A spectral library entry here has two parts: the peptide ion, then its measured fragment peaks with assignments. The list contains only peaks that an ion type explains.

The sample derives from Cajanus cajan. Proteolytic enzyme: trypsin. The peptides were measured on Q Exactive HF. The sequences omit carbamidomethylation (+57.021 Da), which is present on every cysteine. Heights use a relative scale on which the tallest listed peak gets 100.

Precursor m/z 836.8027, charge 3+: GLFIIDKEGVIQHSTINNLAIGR
143.118	24	a_2
171.113	11	b_2
175.119	13	y_1
232.140	17	y_2
233.165	25	int(LF-CO)
244.129	6	int(DK)
261.160	15	int(LF)
286.139	8	int(EGV)
318.181	91	b_3
345.224	9	y_3
403.271	14	a_4
416.262	15	y_4
431.265	29	b_4
486.256	5	int(IDKE)
529.345	11	y_5
544.350	6	b_5
589.325	7	y_11-H2O++
598.330	12	y_11++
643.388	6	y_6
653.852	7	y_12-NH3++
757.432	35	y_7
788.436	5	y_15-NH3++
796.949	9	y_15++
797.450	13	y_15++ 13C
852.957	5	y_16-NH3++
861.466	10	y_16++
870.516	26	y_8
916.515	7	b_8
917.003	6	y_17-NH3++
925.520	24	y_17++
971.562	61	y_9
973.533	10	b_9
974.021	3	y_18-H2O++
974.523	11	y_18-NH3++
983.027	33	y_18++
1031.068	10	y_19-NH3++
1039.571	41	y_19++
1054.598	9	b_10-H2O
1058.595	100	y_10
1072.605	15	b_10
1096.110	10	y_20++
1169.645	3	y_21++
1177.646	6	y_11-H2O
1185.686	9	b_11
1195.654	61	y_11
1306.688	9	y_12-NH3
1313.742	6	b_12
1323.714	35	y_12
1436.800	21	y_13
1592.875	7	y_15
Confidence in the match: 99%

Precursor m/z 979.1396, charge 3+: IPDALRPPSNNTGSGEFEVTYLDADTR
136.076	5	imm. Y
175.119	4	y_1
183.149	8	a_2
187.072	3	int(DA)
213.087	11	int(PD)
249.124	5	int(EF-CO)
276.167	100	y_2
277.118	10	int(EF)
284.124	13	int(PDA)
326.171	3	b_3
341.231	3	int(ALR)
369.212	4	a_4
397.209	10	b_4
462.231	27	y_4
510.295	3	b_5
553.310	23	int(PDALR)
577.260	16	y_5
638.397	3	a_6
666.394	29	b_6
690.342	26	y_6
853.404	29	y_7
954.453	62	y_8
1053.521	34	y_9
1182.567	27	y_10
1329.630	22	y_11
1515.690	5	y_13
1606.788	5	b_16
1659.750	4	y_15
Confidence in the match: 99%